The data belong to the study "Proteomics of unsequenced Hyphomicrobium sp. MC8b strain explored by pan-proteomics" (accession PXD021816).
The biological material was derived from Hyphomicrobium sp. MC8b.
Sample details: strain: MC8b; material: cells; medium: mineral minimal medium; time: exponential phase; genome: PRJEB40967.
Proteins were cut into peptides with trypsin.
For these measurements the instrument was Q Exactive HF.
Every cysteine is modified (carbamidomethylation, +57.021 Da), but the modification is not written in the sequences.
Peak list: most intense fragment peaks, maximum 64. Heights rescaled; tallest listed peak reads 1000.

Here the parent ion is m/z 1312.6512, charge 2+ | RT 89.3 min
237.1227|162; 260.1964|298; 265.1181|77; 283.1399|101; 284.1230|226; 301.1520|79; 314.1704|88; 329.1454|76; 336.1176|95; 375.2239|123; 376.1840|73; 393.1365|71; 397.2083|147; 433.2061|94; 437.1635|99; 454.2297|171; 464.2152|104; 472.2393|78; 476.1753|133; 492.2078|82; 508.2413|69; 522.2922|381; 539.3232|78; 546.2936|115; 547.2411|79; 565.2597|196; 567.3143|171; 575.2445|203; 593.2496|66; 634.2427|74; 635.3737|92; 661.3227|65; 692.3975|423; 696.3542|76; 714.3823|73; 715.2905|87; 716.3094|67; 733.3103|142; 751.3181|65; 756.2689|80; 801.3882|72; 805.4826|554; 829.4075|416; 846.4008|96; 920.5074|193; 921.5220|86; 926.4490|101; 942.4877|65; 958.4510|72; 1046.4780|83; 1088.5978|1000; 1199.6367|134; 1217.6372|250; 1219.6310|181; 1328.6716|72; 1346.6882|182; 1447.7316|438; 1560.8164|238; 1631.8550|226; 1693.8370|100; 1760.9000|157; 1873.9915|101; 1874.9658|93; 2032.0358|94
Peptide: TYGDGVSALEALTEEPADLGIFDIK
Probability correct: 0.99
Not ruled out: none
PTMs: none
Calculated monoisotopic mass: 2623.2905 Da
Intensity explained: 74%
Bonds covered: 18 of 24
Neutral mass: 2623.288 Da
Ions assigned:
237.1227 → a2+
260.1964 → y2+
265.1181 → b2+
284.1230 → int(PAD)
314.1704 → int(ALE)
329.1454 → int(GDGV)
336.1176 → int(YGD)
375.2239 → y3+
376.1840 → int(IFD)
397.2083 → int(PADL)
433.2061 → int(GIFD)
437.1635 → b4+
454.2297 → int(PADLG)
476.1753 → b5-H2O+
522.2922 → y4+
565.2597 → a6+
567.3143 → int(PADLGI)
575.2445 → b6-H2O+
593.2496 → b6+
635.3737 → y5+
692.3975 → y6+
733.3103 → b8-H2O+
751.3181 → b8+
805.4826 → y7+
846.4008 → b9-H2O+
920.5074 → y8+
1046.4780 → b11-H2O+
1088.5978 → y10+
1199.6367 → y11-H2O+
1217.6372 → y11+
1328.6716 → y12-H2O+
1346.6882 → y12+
1447.7316 → y13+
1560.8164 → y14+
1631.8550 → y15+
1760.9000 → y16+
1873.9915 → y17+
2032.0358 → y19+